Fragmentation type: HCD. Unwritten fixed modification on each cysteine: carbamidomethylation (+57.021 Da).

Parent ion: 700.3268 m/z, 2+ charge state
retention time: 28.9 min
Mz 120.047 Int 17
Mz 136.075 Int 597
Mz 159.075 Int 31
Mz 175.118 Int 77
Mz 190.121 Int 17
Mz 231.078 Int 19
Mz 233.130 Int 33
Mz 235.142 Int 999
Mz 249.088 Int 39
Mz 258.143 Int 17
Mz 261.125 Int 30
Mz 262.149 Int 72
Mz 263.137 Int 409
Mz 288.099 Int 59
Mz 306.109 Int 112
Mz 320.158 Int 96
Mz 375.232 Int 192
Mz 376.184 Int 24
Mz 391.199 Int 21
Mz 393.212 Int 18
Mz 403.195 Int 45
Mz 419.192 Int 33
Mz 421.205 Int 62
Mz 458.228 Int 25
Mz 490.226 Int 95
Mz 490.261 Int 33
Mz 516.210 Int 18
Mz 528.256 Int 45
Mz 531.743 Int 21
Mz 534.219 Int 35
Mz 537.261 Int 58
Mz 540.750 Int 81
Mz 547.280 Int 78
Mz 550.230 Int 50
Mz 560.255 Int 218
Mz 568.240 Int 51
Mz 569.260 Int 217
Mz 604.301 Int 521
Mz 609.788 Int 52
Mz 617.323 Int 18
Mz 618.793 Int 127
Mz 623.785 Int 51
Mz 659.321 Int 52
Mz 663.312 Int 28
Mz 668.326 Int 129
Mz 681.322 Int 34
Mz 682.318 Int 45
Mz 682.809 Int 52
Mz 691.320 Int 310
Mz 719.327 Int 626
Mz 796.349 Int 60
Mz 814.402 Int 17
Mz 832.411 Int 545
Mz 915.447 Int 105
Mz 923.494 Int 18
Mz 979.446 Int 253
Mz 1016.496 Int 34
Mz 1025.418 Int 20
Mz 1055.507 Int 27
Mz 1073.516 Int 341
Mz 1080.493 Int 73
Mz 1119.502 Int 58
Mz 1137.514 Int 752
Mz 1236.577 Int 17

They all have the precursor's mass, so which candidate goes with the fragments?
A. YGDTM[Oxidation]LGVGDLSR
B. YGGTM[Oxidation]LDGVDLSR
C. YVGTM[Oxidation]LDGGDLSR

Answer C: YVGTM[Oxidation]LDGGDLSR. Tally of matched b and y ions: 8 for A, 7 for B and 23 for C.

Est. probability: 0.99
Fragment matches: 175.118 = y1, 262.149 = y2, 375.232 = y3, 490.261 = y4, 547.280 = y5, 604.301 = y6, 719.327 = y7, 832.411 = y8, 979.446 = y9, 490.226 = y9²⁺, 1080.493 = y10, 540.750 = y10²⁺, 1137.514 = y11, 569.260 = y11²⁺, 1236.577 = y12, 618.793 = y12²⁺, 263.137 = b2, 320.158 = b3, 421.205 = b4, 568.240 = b5, 681.322 = b6, 796.349 = b7, 1025.418 = b10, 814.402 = y8-H2O, 915.447 = y9-CH4SO, 458.228 = y9-CH4SO²⁺, 1016.496 = y10-CH4SO, 531.743 = y10-H2O²⁺, 1073.516 = y11-CH4SO, 1119.502 = y11-H2O, 537.261 = y11-CH4SO²⁺, 560.255 = y11-H2O²⁺, 609.788 = y12-H2O²⁺, 403.195 = b4-H2O, 550.230 = b5-H2O, 617.323 = b6-CH4SO, 663.312 = b6-H2O, 235.142 = a2, 393.212 = a4, 668.326 = precursor-CH4SO²⁺, 691.320 = precursor-H2O²⁺, 159.075 = internal GT, 231.078 = internal TM[Oxidation]-H2O, 233.130 = internal M[Oxidation]L-CO, 249.088 = internal TM[Oxidation], 258.143 = internal VGT, 261.125 = internal M[Oxidation]L, 288.099 = internal GTM[Oxidation]-H2O, 306.109 = internal GTM[Oxidation], 419.192 = internal GTM[Oxidation]L, 136.075 = imm Y